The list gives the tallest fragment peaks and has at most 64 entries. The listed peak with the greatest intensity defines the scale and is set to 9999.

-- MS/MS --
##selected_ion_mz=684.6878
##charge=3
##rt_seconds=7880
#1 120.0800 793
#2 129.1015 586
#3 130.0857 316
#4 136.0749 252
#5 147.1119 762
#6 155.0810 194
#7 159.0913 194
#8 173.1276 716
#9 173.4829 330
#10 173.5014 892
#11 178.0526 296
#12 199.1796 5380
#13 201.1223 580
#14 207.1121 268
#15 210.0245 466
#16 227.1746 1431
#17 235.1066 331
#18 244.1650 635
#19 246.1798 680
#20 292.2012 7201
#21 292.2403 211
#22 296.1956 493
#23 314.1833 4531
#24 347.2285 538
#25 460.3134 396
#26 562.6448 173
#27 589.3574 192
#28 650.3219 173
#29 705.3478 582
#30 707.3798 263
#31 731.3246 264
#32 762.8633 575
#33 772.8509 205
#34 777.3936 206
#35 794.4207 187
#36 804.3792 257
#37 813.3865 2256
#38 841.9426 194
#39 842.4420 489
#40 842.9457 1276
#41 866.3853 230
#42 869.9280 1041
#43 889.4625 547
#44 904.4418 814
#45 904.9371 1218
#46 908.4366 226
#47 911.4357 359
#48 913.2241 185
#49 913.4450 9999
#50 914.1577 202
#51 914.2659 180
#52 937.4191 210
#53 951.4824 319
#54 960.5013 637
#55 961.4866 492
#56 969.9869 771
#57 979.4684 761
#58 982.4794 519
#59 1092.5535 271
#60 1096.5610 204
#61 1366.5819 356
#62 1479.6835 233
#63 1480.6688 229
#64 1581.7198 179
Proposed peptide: no confident match

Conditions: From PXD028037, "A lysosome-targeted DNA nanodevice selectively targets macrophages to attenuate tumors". Source organism: Mus musculus. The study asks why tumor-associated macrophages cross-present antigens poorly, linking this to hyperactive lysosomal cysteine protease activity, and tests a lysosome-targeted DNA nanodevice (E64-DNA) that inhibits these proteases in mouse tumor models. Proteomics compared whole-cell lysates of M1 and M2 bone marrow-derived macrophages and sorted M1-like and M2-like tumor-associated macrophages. Proteins were proteolysed with trypsin. Instrument: Orbitrap Fusion Lumos; fragmentation: HCD.